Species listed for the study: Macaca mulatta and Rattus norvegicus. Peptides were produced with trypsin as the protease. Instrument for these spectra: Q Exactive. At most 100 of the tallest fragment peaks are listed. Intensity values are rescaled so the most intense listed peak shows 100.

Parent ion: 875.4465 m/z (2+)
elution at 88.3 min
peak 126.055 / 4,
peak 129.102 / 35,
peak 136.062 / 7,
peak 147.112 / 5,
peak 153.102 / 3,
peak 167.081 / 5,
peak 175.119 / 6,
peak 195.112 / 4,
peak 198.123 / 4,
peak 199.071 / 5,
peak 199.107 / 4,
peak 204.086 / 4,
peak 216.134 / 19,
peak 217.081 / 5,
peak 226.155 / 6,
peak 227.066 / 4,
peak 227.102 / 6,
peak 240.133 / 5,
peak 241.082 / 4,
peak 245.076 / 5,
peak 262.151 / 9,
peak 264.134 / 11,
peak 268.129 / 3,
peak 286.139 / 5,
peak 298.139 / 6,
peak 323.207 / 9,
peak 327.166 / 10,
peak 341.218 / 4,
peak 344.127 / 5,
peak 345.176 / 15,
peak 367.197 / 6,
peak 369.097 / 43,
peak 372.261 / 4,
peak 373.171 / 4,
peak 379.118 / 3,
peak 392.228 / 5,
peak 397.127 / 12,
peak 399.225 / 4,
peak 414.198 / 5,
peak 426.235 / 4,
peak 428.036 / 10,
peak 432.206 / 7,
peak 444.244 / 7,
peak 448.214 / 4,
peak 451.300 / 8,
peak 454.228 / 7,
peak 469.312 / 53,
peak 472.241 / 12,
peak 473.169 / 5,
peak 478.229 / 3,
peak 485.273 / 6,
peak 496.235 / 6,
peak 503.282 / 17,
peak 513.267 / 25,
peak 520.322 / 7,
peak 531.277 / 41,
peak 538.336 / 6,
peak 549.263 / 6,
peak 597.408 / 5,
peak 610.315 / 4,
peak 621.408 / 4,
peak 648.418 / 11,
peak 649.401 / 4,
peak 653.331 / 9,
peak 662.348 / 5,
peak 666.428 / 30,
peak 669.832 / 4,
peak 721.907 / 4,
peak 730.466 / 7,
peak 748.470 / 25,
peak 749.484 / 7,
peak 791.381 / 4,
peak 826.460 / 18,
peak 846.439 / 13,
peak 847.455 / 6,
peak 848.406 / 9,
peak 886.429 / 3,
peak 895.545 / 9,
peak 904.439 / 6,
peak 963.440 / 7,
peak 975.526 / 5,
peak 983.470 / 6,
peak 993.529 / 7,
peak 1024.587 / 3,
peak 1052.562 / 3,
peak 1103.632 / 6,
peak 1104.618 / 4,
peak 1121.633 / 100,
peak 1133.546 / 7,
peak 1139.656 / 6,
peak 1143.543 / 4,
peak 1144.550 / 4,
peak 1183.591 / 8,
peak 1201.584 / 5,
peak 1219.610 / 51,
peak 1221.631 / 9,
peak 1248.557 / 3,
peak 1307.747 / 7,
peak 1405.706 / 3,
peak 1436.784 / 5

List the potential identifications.
SKESVPEFPLS[+79.9663]PPKK (firm)

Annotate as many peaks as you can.
- 147.11: y1+
- 372.26: y3+
- 469.31: y4+
- 846.44: y7+
- 1219.61: y10+
- 610.32: y10++
- 1405.71: y12+
- 216.13: b2+
- 345.18: b3+
- 432.21: b4+
- 531.28: b5+
- 904.44: b8+
- 129.10: y1-H2O+
- 451.30: y4-H2O+
- 538.34: y5-H3PO4+
- 748.47: y7-H3PO4+
- 895.55: y8-H3PO4+
- 1024.59: y9-H3PO4+
- 1121.63: y10-H3PO4+
- 1436.78: y13-H3PO4+
- 198.12: b2-H2O+
- 199.11: b2-NH3+
- 327.17: b3-H2O+
- 414.20: b4-H2O+
- 513.27: b5-H2O+
- 886.43: b8-H2O+
- 1183.59: b11-H3PO4+
- 503.28: a5+
- 826.46: parent-H3PO4++
- 195.11: int. PP
- 199.07: int. ES-H2O
- 217.08: int. ES
- 226.16: int. PK
- 227.10: int. PE
- 323.21: int. PPK
- 444.24: int. KESV

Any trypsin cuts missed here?
Count: 2. Location: after K2 and K14.